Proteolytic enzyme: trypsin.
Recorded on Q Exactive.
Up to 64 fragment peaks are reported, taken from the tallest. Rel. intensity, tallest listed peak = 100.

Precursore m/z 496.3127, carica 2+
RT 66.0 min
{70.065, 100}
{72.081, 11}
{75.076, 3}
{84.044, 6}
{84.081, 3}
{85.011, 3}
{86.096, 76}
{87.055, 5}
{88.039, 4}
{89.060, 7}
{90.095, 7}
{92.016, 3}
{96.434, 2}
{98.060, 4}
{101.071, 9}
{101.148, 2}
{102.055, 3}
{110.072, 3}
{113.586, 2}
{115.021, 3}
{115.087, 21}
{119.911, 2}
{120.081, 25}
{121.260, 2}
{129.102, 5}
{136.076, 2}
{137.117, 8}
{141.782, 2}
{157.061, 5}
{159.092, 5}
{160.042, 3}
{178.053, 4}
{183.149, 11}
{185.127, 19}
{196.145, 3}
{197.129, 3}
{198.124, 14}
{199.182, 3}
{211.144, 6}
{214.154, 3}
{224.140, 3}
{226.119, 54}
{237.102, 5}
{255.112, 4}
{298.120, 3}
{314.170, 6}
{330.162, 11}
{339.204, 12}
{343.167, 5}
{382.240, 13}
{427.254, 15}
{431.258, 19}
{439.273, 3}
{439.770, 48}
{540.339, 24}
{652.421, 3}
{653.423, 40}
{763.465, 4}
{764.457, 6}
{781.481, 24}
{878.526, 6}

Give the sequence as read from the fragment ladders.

The precursor m/z of 496.3127 at charge 2+ translates to a neutral mass of 990.611 Da.

y ladder, read from the C-terminal end, beginning with water plus a proton (19.018):
y1 185.127: +166.109 = R(+10.01)
y2 314.170: +129.043 = E
y3 427.254: +113.084 = L/I
y4 540.339: +113.085 = L/I
y5 653.423: +113.084 = L/I
y6 781.481: +128.058 = Q
y7 878.526: +97.045 = P
From the last y ion to the intact peptide (MH+): 113.09 = L/I

Take a proton (1.007) as the start and read the b series from the N-terminus:
b2 211.144: +210.137 = a gap consistent with L/I + P
b3 339.204: +128.060 = Q

The spectrum matches IPQLLLER[Label:13C(6)15N(4)], whose calculated mass is 990.610 Da. The mass differences alone cannot distinguish L from I.

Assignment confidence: 99%
Fragment matches:
70.065	P immonium
84.044	E-H2O immonium
86.096	L/I immonium
101.071	Q immonium
102.055	E immonium
183.149	a2
185.127	y1
198.124	int. PQ-CO
211.144	b2
226.119	int. PQ
314.170	y2
339.204	b3
382.240	y6-H2O²⁺
427.254	y3
431.258	y7-NH3²⁺
439.770	y7²⁺
540.339	y4
653.423	y5
763.465	y6-H2O
764.457	y6-NH3
781.481	y6
878.526	y7